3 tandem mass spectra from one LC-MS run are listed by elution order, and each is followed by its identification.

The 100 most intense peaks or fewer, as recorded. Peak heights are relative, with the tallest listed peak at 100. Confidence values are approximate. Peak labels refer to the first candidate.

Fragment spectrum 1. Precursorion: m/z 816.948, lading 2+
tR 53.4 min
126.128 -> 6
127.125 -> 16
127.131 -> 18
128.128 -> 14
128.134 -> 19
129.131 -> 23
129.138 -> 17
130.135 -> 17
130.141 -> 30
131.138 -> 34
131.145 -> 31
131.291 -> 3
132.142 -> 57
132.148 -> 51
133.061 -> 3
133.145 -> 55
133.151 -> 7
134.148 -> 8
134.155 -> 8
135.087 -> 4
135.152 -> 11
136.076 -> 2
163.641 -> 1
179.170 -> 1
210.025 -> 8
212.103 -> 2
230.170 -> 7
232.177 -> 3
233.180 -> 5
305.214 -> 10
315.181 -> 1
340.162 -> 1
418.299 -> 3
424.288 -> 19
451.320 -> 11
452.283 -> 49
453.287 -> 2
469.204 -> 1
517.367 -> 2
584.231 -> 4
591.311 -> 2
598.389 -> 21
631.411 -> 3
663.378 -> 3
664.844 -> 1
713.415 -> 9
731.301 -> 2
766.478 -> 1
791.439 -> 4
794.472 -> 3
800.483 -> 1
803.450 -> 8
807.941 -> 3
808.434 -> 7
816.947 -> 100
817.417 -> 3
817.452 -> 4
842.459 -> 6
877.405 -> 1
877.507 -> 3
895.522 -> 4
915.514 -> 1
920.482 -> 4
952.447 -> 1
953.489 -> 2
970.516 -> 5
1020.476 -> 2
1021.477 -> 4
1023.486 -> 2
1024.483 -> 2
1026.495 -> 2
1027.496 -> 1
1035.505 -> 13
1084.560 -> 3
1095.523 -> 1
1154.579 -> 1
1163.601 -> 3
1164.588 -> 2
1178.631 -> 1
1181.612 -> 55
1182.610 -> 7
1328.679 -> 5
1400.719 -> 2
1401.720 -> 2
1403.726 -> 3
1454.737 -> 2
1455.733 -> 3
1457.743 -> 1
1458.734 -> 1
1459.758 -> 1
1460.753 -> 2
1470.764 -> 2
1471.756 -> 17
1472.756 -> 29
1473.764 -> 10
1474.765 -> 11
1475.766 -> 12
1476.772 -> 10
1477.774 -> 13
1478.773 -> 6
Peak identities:
126.128  reporter ion
127.125  reporter ion
127.131  reporter ion
128.128  reporter ion
128.134  reporter ion
129.131  reporter ion
129.138  reporter ion
130.135  reporter ion
130.141  reporter ion
131.138  reporter ion
131.145  reporter ion
132.142  reporter ion
132.148  reporter ion
133.145  reporter ion
133.151  reporter ion
134.148  reporter ion
134.155  reporter ion
135.152  reporter ion
212.103  int. PN
305.214  whole tag
340.162  int. PNQ
424.288  a1
451.320  y1
452.283  b1
453.287  b1 13C
469.204  int. PNQE
584.231  int. PNQED
591.311  y7^2
598.389  y2
663.378  b3
713.415  y3
731.301  int. PNQEDF
791.439  b4
807.941  precursor-H2O^2
808.434  precursor-NH3^2
816.947  precursor^2
817.452  precursor^2 13C
842.459  y4
920.482  b5
953.489  y5-NH3
970.516  y5
1035.505  b6
1084.560  y6
1163.601  y7-H2O
1164.588  y7-NH3
1181.612  y7
1182.610  y7 13C
Best match: (tmtpro)-FPNQEDFK(tmtpro) (0.99)
Observed mass: 1631.881 Da
Order taken from the database: none

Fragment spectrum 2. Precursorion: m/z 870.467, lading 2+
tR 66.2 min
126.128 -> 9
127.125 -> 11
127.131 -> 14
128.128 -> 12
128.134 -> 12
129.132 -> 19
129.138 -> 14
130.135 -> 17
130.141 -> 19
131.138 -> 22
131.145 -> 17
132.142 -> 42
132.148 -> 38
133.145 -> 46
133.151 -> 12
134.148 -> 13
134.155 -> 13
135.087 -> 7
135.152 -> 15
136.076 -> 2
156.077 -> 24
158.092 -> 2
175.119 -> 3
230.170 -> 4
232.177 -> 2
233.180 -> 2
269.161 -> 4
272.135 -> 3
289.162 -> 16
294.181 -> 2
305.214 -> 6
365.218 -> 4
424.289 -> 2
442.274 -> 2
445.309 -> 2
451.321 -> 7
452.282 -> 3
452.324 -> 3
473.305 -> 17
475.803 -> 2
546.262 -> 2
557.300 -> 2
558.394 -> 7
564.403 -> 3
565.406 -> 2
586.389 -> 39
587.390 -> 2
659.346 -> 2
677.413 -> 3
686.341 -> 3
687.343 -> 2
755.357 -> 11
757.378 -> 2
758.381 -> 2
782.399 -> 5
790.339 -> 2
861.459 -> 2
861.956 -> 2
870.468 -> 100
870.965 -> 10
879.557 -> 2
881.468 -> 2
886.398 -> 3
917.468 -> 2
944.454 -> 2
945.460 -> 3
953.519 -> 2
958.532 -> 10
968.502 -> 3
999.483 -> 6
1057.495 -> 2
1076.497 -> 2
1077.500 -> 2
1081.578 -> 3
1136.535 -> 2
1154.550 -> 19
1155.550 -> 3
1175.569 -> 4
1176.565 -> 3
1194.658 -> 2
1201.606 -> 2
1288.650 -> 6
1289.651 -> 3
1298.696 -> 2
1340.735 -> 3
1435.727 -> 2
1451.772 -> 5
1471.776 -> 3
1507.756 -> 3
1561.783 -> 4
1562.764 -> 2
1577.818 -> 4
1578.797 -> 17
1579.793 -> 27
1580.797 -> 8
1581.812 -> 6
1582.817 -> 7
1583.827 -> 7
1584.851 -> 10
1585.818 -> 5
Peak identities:
126.128  reporter ion
127.125  reporter ion
127.131  reporter ion
128.128  reporter ion
128.134  reporter ion
129.132  reporter ion
129.138  reporter ion
130.135  reporter ion
130.141  reporter ion
131.138  reporter ion
131.145  reporter ion
132.142  reporter ion
132.148  reporter ion
133.145  reporter ion
133.151  reporter ion
134.148  reporter ion
134.155  reporter ion
135.152  reporter ion
158.092  y1-NH3
175.119  y1
272.135  y2-NH3
289.162  y2
305.214  whole tag
424.289  a1
452.282  b1
546.262  y5
659.346  y6
782.399  b5
861.459  precursor-H2O^2
861.956  precursor-H2O^2 13C
870.468  precursor^2
870.965  precursor^2 13C
881.468  b6
958.532  y9
968.502  b7
1081.578  b8
1194.658  b9
1201.606  y12
1288.650  y13
1289.651  y13 13C
1451.772  b12
Best match: (tmtpro)-FSGADVSILAADNR (0.99)
Observed mass: 1738.919 Da
Order taken from the database: G3-D5, A10-D12

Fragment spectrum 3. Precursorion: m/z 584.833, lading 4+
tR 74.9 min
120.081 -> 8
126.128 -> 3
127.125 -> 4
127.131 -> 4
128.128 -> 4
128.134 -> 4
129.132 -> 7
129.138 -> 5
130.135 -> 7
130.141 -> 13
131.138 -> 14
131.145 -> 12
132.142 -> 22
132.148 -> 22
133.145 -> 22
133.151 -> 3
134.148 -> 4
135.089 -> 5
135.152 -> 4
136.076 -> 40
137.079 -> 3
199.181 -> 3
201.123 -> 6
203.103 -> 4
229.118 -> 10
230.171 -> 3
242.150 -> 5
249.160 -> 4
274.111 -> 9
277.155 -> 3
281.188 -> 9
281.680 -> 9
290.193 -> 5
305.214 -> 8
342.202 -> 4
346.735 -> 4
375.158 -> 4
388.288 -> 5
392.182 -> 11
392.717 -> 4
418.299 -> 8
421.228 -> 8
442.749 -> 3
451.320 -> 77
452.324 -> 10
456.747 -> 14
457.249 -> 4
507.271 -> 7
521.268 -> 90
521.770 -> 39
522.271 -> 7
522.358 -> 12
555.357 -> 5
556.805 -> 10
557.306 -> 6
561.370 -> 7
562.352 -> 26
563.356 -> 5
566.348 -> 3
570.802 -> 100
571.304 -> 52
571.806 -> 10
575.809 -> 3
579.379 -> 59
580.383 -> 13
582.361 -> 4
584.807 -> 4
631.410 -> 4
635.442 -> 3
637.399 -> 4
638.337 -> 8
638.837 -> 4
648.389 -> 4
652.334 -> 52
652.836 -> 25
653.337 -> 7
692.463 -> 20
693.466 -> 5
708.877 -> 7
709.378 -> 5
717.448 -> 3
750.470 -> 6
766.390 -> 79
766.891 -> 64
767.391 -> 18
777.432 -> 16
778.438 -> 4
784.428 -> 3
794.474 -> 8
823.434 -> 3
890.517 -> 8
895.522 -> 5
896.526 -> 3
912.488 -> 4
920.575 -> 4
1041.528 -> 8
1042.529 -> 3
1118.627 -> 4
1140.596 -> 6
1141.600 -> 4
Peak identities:
126.128  reporter ion
127.125  reporter ion
127.131  reporter ion
128.128  reporter ion
128.134  reporter ion
129.132  reporter ion
129.138  reporter ion
130.135  reporter ion
130.141  reporter ion
131.138  reporter ion
131.145  reporter ion
132.142  reporter ion
132.148  reporter ion
133.145  reporter ion
133.151  reporter ion
134.148  reporter ion
135.152  reporter ion
136.076  Imm-Y
137.079  Imm-Y 13C
201.123  int. EV-CO
229.118  int. EV
242.150  int. LQ
249.160  int. YI-CO
277.155  int. YI
281.680  y2-NH3^2
290.193  y2^2
305.214  whole tag
342.202  int. IDL
346.735  y3^2
392.182  int. EVY
392.717  b5^2
418.299  b1
421.228  b6^2
451.320  y1
452.324  y1 13C
456.747  b7^2
457.249  b7^2 13C
521.268  b8^2
521.770  b8^2 13C
522.271  b8^2 13C2
555.357  b2
561.370  y2-H2O
562.352  y2-NH3
563.356  y2-NH3 13C
570.802  b9^2
571.304  b9^2 13C
571.806  b9^2 13C2
579.379  y2
580.383  y2 13C
652.334  b10^2
652.836  b10^2 13C
653.337  b10^2 13C2
692.463  y3
693.466  y3 13C
708.877  b11^2
709.378  b11^2 13C
766.390  b12^2
766.891  b12^2 13C
767.391  b12^2 13C2
784.428  b5
823.434  b6-H2O
912.488  b7
920.575  y5
1041.528  b8
1042.529  b8 13C
1140.596  b9
1141.600  b9 13C
Best match: (tmtpro)-IHGGDGAEVYIDLLQK(tmtpro) (0.99)
Observed mass: 2335.303 Da
Order taken from the database: G3-D5

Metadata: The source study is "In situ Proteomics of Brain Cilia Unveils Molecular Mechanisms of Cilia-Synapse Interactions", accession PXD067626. The sample was taken from Mus musculus. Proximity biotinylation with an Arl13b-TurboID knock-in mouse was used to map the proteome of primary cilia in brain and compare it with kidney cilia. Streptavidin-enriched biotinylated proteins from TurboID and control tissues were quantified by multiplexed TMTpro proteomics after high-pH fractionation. The sample: extract: streptavidin-enriched biotinylated proteins; fraction: fraction 6. The digest was prepared with trypsin. Fragmentation = HCD.